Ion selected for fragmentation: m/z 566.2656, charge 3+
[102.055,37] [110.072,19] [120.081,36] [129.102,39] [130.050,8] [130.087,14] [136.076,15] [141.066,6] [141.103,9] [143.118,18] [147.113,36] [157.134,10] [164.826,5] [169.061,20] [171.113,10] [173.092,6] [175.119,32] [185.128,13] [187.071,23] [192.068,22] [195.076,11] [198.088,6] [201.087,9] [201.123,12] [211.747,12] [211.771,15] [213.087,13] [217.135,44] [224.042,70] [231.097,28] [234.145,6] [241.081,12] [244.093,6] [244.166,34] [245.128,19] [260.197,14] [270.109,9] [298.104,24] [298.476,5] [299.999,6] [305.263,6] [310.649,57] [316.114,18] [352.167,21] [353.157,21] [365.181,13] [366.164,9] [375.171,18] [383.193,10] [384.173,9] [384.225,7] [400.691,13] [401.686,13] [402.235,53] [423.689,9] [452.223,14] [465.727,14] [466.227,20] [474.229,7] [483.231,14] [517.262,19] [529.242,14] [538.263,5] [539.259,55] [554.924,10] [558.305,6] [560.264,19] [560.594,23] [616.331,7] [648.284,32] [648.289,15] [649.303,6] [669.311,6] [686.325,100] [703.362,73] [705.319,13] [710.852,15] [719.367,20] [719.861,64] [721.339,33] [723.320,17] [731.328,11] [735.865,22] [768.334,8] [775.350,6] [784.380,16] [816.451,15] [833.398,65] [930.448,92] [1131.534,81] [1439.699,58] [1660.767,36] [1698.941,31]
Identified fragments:
y1 175.119
y3 452.223
y4 539.259
y5 686.325
y6 833.398
y7 930.448
y7^2 465.727
y12^2 719.861
y13^2 784.380
b3 316.114
b5 529.242
b7^2 384.173
y5-NH3 669.311
y12-H2O^2 710.852
b2-H2O 241.081
b3-H2O 298.104
b6-H2O 648.284
b7-H2O^2 375.171
b8-H2O^2 423.689
a1 102.055
a2 231.097
precursor-H2O^3 560.264
precursor-NH3^3 560.594
int(EGG) 244.093
imm H 110.072
imm F 120.081
imm Y 136.076
Possible peptides:
* EEGGRHTPFFSNYR - 99%
PTMs: none; Monoisotopic mass: 1695.7754 Da; Matched intensity: 38%; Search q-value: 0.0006; From protein: Elongation factor Tu (tuf, P33166); Organism: Bacillus subtilis; Neutral mass: 1695.775 Da; Order not fixed by the main ion series: G4-R5, H6-T7, N12-Y13

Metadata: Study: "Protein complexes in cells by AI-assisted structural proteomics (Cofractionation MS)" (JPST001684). The sample was obtained from Bacillus subtilis subsp. subtilis str. 168. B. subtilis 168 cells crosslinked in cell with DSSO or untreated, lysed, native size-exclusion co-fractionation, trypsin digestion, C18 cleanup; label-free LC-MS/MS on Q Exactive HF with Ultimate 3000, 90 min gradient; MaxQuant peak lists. The sample: strain: 168. The digest was prepared with trypsin.